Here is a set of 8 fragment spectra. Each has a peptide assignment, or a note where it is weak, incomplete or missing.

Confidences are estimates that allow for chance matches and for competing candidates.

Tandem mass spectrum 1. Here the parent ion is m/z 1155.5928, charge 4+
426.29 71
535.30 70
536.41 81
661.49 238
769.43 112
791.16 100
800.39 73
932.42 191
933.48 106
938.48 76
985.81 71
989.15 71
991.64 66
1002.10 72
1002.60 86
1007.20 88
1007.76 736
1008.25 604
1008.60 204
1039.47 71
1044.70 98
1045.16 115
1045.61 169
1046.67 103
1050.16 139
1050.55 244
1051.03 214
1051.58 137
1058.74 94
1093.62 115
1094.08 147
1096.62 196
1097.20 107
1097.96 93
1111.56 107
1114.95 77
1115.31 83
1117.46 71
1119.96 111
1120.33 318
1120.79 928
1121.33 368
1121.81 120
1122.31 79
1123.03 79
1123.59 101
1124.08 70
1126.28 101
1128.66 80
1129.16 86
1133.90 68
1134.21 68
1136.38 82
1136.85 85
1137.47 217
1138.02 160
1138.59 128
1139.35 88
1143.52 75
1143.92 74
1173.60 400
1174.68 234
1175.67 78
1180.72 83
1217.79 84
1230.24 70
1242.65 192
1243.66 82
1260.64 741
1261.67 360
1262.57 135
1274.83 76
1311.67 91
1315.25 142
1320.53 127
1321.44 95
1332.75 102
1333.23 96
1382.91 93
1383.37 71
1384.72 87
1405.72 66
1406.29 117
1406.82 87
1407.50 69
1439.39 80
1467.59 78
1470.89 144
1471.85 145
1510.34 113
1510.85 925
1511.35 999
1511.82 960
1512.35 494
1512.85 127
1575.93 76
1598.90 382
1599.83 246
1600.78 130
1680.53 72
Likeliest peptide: (+304.21)-GYEDYLQSPLQ(+0.98)PLM(+15.99)DNLESQTYEVFEK(+304.21)DPIK(+304.21)
Probability: 0.35
Also possible: (+304.21)-GYEDYLQSPLQPLM(+15.99)DN(+0.98)LESQTYEVFEK(+304.21)DPIK(+304.21), 0.20; (+304.21)-GYEDYLQSPLQPLM(+15.99)DNLESQTYEVFEK(+304.21)DPIK(+304.21) picked at isotope +1, 0.20; (+304.21)-GYEDYLQ(+0.98)SPLQPLM(+15.99)DNLESQTYEVFEK(+304.21)DPIK(+304.21), 0.10
Peaks accounted for (top candidate): 661.49: y3, 769.43: b4, 800.39: b11^2, 932.42: b5, 933.48: b5 M+1, 938.48: y10^2, 989.15: y11^2, 1007.76: y20^3, 1045.61: b6, 1046.67: b6 M+1, 1093.62: b16^2, 1096.62: y13^2, 1120.79: y23^3, 1173.60: b7, 1174.68: b7 M+1, 1217.79: y15^2, 1230.24: y26^3, 1242.65: b8-H2O, 1243.66: b8-H2O M+1, 1260.64: b8, 1261.67: b8 M+1, 1274.83: y16^2, 1405.72: y18^2, 1470.89: b10, 1471.85: b10 M+1, 1510.85: y20^2, 1680.53: y23^2

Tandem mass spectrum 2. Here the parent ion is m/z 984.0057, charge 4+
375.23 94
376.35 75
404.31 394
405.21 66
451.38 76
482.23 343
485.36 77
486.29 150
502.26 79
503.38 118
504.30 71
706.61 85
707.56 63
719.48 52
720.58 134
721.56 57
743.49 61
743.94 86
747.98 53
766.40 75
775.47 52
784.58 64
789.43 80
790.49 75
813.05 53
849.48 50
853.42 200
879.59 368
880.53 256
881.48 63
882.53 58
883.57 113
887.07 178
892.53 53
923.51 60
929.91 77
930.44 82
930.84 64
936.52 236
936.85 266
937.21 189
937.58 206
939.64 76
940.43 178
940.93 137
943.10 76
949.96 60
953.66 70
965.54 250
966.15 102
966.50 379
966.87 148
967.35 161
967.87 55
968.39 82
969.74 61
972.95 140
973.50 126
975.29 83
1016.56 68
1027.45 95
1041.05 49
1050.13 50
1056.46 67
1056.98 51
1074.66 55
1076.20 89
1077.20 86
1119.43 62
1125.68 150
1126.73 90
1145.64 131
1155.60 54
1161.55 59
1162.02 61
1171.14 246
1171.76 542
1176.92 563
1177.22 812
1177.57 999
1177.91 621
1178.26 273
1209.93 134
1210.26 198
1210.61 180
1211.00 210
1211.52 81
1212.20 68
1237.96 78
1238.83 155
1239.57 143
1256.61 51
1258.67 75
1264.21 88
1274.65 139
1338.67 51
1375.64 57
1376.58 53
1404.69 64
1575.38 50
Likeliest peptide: (+304.21)-VPLVAPEDLRDDVIENAPTAHTEEYSGEEK(+304.21) picked at isotope +1
Probability: 0.50
Also possible: (+304.21)-VPLVAPEDLRDDVIEN(+0.98)APTAHTEEYSGEEK(+304.21), 0.30
Peaks accounted for (top candidate): 404.31: b1, 405.21: b1 M+1, 451.38: y1, 784.58: b5, 813.05: b12^2, 853.42: y5, 887.07: b22^3, 936.85: y22^3, 972.95: b24^3, 1016.56: y6, 1027.45: b25^3, 1076.20: b17^2, 1125.68: b8, 1126.73: b8 M+1, 1145.64: y7, 1177.22: y29^3, 1211.00: b20^2, 1238.83: b9, 1256.61: y8-H2O, 1274.65: y8, 1375.64: y9, 1376.58: y9 M+1

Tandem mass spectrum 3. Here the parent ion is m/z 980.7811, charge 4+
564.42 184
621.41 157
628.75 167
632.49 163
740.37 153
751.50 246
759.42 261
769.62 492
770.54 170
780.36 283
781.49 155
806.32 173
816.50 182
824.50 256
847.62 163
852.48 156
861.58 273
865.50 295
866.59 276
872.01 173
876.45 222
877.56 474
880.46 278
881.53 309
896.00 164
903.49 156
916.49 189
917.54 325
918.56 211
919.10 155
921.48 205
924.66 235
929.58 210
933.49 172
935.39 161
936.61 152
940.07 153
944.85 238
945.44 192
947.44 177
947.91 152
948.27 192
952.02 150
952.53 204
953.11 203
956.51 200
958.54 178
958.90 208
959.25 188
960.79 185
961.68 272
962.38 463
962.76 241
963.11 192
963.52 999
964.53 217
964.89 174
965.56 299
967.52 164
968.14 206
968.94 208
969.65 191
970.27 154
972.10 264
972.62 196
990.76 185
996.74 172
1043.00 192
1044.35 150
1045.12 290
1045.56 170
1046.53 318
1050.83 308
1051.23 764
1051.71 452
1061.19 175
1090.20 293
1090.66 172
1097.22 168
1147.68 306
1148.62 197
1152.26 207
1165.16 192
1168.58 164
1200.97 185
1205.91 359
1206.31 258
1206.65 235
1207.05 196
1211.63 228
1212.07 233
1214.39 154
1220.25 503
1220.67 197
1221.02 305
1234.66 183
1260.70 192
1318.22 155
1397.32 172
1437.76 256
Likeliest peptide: (+304.21)-IITHPNFN(+0.98)GNTLDNDIMLIK(+304.21)LSSPATLN(+0.98)SR
Probability: 0.30
Also possible: (+304.21)-IITHPNFNGN(+0.98)TLDNDIMLIK(+304.21)LSSPATLN(+0.98)SR, 0.15; (+304.21)-IITHPNFNGNTLDN(+0.98)DIMLIK(+304.21)LSSPATLN(+0.98)SR, 0.15; (+304.21)-IITHPNFN(+0.98)GNTLDNDIMLIK(+304.21)LSSPATLNSR(+0.98), 0.10
Peaks accounted for (top candidate): 632.49: b3, 751.50: b4-H2O, 759.42: y7, 769.62: b4, 770.54: b4 M+1, 933.49: y9, 1046.53: y10, 1051.23: y26^3, 1165.16: b18^2, 1397.32: y23^2

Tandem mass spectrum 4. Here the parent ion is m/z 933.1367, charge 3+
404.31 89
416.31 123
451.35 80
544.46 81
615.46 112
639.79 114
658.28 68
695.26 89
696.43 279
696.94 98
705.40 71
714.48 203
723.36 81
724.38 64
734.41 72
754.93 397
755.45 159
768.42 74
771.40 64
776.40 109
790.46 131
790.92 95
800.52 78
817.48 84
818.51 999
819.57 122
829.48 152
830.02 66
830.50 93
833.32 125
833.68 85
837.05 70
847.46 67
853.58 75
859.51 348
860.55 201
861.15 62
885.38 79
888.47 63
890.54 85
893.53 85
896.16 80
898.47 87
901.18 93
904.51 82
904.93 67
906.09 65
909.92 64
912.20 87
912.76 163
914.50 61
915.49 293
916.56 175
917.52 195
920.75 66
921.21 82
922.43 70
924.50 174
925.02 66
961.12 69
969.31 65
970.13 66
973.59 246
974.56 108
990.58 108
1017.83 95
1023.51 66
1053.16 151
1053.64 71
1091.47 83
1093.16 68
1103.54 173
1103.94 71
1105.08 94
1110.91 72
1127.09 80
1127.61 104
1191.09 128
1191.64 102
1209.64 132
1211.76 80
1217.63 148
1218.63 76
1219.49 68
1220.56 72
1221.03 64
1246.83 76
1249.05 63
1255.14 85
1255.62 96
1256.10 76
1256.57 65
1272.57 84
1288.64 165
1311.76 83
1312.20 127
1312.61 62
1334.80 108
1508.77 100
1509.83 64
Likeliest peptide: (+304.21)-VSN(+0.98)GAGTMSVSLVADENPFAQGALR picked at isotope +1
Probability: 0.90
Intensity explained: 32%
Backbone bonds with an ion: 14 of 24
Taxon: Bos taurus
Peaks accounted for: 404.31: b1, 416.31: y4, 544.46: y5, 615.46: y6, 696.43: b12-H2O^2, 705.40: b12^2, 734.41: b5, 754.93: b13^2, 790.46: b14^2, 859.51: y8, 860.55: y8 M+1, 912.76: b16^2, 973.59: y9, 974.56: y9 M+1, 1023.51: b8, 1091.47: b19^2, 1127.09: b20^2, 1191.09: b21^2, 1209.64: b10, 1217.63: y11, 1218.63: y11 M+1, 1255.14: b23^2, 1288.64: y12, 1311.76: b24^2, 1508.77: b13, 1509.83: b13 M+1

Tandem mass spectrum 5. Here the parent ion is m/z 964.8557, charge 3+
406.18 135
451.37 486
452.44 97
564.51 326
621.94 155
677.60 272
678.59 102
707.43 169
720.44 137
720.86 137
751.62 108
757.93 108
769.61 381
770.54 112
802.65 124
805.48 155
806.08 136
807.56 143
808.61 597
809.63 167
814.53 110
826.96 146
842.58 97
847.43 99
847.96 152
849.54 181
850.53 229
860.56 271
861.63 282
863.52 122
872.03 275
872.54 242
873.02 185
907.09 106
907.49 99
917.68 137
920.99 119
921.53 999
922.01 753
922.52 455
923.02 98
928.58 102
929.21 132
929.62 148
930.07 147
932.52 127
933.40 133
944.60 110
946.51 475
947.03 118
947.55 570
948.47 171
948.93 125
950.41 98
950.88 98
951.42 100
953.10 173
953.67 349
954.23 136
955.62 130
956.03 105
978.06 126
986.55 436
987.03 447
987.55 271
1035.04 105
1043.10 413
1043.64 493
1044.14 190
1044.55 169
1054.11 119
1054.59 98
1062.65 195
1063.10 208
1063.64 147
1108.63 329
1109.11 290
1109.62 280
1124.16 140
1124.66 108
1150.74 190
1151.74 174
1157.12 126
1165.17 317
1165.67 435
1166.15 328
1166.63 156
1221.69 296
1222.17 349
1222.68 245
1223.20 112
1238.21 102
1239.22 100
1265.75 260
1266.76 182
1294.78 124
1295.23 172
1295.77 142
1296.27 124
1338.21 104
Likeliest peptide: (+304.21)-IITHPNFN(+0.98)GNTLDNDIMLIK(+304.21)
Probability: 0.80
Also possible: (+304.21)-IITHPN(+0.98)FNGNTLDNDIMLIK(+304.21), 0.15
Taxon: Sus scrofa
Peaks accounted for (top candidate): 451.37: y1, 452.44: y1 M+1, 564.51: y2, 621.94: b8^2, 677.60: y3, 678.59: y3 M+1, 707.43: b10^2, 751.62: b4-H2O, 757.93: b11^2, 769.61: b4, 770.54: b4 M+1, 808.61: y4, 809.63: y4 M+1, 814.53: b12^2, 872.03: b13^2, 921.53: y5, 929.21: b14^2, 986.55: b15^2, 1043.10: b16^2, 1062.65: y16^2, 1108.63: b17^2, 1150.74: y7, 1151.74: y7 M+1, 1165.17: b18^2, 1221.69: b19^2, 1238.21: y19^2, 1265.75: y8, 1266.76: y8 M+1

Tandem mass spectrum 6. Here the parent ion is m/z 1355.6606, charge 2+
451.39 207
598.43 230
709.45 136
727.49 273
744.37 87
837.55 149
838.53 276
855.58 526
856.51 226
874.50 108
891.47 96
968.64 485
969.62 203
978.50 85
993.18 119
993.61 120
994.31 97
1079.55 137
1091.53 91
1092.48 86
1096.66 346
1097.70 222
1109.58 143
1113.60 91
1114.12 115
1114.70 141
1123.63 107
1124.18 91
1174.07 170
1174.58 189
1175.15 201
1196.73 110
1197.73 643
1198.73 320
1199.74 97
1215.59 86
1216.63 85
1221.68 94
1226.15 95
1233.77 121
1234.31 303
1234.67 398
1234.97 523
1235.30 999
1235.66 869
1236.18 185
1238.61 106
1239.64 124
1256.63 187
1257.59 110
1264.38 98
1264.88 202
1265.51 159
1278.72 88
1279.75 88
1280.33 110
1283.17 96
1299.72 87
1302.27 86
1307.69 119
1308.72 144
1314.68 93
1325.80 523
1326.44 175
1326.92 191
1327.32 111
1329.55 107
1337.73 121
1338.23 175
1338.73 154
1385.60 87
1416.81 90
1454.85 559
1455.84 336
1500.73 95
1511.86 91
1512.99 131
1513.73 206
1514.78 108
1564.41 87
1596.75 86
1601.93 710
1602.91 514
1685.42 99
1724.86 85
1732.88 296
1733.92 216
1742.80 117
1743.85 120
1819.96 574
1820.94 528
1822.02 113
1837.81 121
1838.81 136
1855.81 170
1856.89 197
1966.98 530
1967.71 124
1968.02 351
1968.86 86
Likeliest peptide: LEGGSSNVFSMFEQTQIQEFK(+304.21)
Probability: 0.99
Mass error: -7.2 ppm
Intensity explained: 59%
Backbone bonds with an ion: 14 of 20
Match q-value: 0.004
Peaks accounted for: 451.39: y1, 598.43: y2, 709.45: y3-H2O, 727.49: y3, 744.37: b8, 837.55: y4-H2O, 838.53: y4-NH3, 855.58: y4, 856.51: y4 M+1, 874.50: b9-NH3, 891.47: b9, 968.64: y5, 969.62: y5 M+1, 978.50: b10, 1091.53: b11-H2O, 1096.66: y6, 1097.70: y6 M+1, 1109.58: b11, 1197.73: y7, 1198.73: y7 M+1, 1234.97: y19^2, 1238.61: b12-H2O, 1239.64: b12-NH3, 1256.63: b12, 1257.59: b12 M+1, 1308.72: y8-NH3, 1325.80: y8, 1385.60: b13, 1454.85: y9, 1455.84: y9 M+1, 1513.73: b14, 1514.78: b14 M+1, 1596.75: b15-H2O, 1601.93: y10, 1602.91: y10 M+1, 1724.86: b16-H2O, 1732.88: y11, 1733.92: y11 M+1, 1742.80: b16, 1743.85: b16 M+1, 1819.96: y12, 1820.94: y12 M+1, 1837.81: b17-H2O, 1838.81: b17-H2O M+1, 1855.81: b17, 1856.89: b17 M+1, 1966.98: y13

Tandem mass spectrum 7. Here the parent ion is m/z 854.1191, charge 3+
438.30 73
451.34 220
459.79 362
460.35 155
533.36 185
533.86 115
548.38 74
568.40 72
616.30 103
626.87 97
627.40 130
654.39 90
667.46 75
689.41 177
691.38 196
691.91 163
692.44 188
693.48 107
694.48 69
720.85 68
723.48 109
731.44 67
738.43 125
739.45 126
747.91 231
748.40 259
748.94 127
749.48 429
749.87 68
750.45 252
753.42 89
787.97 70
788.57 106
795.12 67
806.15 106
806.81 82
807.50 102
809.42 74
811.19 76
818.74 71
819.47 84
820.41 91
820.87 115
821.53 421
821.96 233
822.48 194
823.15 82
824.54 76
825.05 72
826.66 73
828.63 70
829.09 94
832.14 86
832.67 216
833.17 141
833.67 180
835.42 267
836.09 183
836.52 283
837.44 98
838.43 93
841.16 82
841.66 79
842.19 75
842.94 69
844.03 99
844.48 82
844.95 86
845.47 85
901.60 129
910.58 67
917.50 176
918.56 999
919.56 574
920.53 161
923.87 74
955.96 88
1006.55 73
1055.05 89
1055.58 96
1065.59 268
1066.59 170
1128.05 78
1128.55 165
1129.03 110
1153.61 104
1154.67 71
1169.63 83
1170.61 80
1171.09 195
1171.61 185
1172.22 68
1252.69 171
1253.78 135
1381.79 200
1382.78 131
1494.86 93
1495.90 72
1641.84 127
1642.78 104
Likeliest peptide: (+304.21)-TIDWVSFVEIM(+15.99)PQNQK(+304.21) picked at isotope +1
Probability: 0.85
Intensity explained: 36%
Backbone bonds with an ion: 11 of 15
Peaks accounted for: 451.34: y1, 459.79: y5^2, 533.36: y6^2, 626.87: b8^2, 654.39: y8^2, 691.38: b9^2, 693.48: y3, 748.40: b10^2, 820.41: b4, 820.87: y11^2, 821.53: y4, 901.60: b5-H2O or y5-NH3, 918.56: y5, 1006.55: b6, 1055.05: b15^2, 1065.59: y6, 1066.59: y6 M+1, 1153.61: b7, 1154.67: b7 M+1, 1252.69: b8, 1253.78: b8 M+1, 1381.79: b9, 1382.78: b9 M+1, 1494.86: b10, 1495.90: b10 M+1, 1641.84: b11, 1642.78: b11 M+1

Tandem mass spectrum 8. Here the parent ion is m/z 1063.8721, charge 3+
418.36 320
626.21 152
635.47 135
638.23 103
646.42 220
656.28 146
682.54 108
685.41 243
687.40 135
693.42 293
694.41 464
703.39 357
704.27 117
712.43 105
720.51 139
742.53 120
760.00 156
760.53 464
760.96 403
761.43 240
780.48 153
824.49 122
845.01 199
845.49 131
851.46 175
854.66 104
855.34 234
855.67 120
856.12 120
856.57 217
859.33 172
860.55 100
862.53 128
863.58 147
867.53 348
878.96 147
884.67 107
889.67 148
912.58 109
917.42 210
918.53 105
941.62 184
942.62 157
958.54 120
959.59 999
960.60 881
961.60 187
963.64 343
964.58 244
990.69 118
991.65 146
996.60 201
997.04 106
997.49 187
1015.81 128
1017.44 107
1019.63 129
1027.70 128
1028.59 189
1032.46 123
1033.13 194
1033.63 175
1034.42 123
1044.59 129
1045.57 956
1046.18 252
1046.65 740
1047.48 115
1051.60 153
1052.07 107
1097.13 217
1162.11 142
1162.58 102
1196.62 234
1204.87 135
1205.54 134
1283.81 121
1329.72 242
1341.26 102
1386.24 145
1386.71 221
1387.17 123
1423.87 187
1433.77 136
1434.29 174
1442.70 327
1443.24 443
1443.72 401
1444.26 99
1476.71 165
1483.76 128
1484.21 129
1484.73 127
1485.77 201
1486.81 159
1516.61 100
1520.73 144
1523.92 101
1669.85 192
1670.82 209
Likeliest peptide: (+304.21)-LNPN(+0.98)K(+304.21)DNDGASEEAEESGSQGK(+304.21)
Probability: 0.45
Also possible: (+304.21)-LN(+0.98)PNK(+304.21)DNDGASEEAEESGSQGK(+304.21), 0.25; (+304.21)-LNPNK(+304.21)DNDGASEEAEESGSQGK(+304.21) picked at isotope +1, 0.10; (+304.21)-LNPNK(+304.21)DN(+0.98)DGASEEAEESGSQGK(+304.21), 0.10
Taxon: Rattus norvegicus
Peaks accounted for (top candidate): 418.36: b1, 646.42: b6^2, 703.39: b7^2, 760.96: b8^2, 780.48: y5, 867.53: y6, 996.60: y7, 1033.13: b14^2, 1162.11: b16^2, 1196.62: y9, 1205.54: b17^2, 1329.72: y20^2, 1386.71: y21^2, 1520.73: b8, 1669.85: y14, 1670.82: y14 M+1

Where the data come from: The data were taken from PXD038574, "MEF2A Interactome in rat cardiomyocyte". Sample source (organism): Rattus norvegicus. The sample: strain: Sprague Dawley; material: primary neonatal cardiomyocytes; treatment: anti-Flag immunoprecipitation; medium: DMEM/F12 with 10% fetal bovine serum; mixed conditions: 3 Flag-MEF2A transfected and 3 non-transfected control IPs. The digest was prepared with trypsin. Spectra were recorded on Orbitrap Fusion using CID fragmentation. Expect fragment mass errors of up to 0.5 m/z.